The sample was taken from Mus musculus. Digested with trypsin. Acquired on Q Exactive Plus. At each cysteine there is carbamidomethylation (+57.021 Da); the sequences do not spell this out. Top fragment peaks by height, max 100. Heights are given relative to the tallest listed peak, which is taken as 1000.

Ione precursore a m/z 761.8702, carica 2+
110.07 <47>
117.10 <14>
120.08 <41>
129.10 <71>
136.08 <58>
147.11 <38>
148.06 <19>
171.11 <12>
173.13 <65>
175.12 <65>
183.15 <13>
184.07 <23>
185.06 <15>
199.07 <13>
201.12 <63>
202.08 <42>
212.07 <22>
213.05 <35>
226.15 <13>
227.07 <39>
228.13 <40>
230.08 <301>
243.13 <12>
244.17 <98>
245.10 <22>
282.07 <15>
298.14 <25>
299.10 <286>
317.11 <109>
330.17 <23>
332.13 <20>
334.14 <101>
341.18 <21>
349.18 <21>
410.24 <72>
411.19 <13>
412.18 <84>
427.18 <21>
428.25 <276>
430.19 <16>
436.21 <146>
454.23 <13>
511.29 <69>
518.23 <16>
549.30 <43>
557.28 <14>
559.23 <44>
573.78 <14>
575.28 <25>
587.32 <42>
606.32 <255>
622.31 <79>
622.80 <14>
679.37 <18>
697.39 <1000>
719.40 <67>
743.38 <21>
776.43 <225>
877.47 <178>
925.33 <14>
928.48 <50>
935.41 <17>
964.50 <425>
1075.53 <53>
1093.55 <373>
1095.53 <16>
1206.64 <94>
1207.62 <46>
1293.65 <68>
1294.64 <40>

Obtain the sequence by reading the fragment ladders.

The neutral mass calculated from the precursor m/z 761.8702 and charge 2+ is 1521.726 Da.

Take water plus a proton (19.018) as the start and read the y series from the C-terminus:
y1 175.12: +156.10 = R
y3 349.18: +174.06 = perhaps S + S
y4 436.21: +87.03 = S
y5 549.30: +113.09 = L/I
y6 606.32: +57.02 = G
y7 719.40: +113.08 = L/I
y8 776.43: +57.03 = G
y9 877.47: +101.04 = T
y10 964.50: +87.03 = S
y11 1093.55: +129.05 = E
y12 1206.64: +113.09 = L/I
y13 1293.65: +87.01 = S
Step from the final y ion to the whole peptide (MH+): 229.08 = a gap, perhaps D + N

b ions read from the N-terminal end; the starting point is a proton (1.007):
b2 230.08: +229.07 = a gap, perhaps D + N
b3 317.11: +87.03 = S
b4 430.19: +113.08 = L/I
b5 559.23: +129.04 = E

From these steps alone: <229.07>SLESTGLGLS<174.06>R. Each L may be isoleucine.

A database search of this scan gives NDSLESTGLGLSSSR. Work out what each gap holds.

ND weighs 229.070, for the gap of 229.07.
SS weighs 174.064, for the gap of 174.06.
Calculated mass 1521.727 Da; observed 1521.726 Da.

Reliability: near certain
Assignments:
171.11	internal GL
173.13	internal SL-CO
175.12	y(1)
201.12	internal SL
202.08	a(2)
212.07	b(2)-H2O
213.05	b(2)-NH3
228.13	internal GLG
230.08	b(2)
243.13	internal LE
299.10	b(3)-H2O
317.11	b(3)
330.17	internal SLE
349.18	y(3)
412.18	b(4)-H2O
430.19	b(4)
436.21	y(4)
549.30	y(5)
559.23	b(5)
606.32	y(6)
719.40	y(7)
776.43	y(8)
877.47	y(9)
964.50	y(10)
1075.53	y(11)-H2O
1093.55	y(11)
1206.64	y(12)
1293.65	y(13)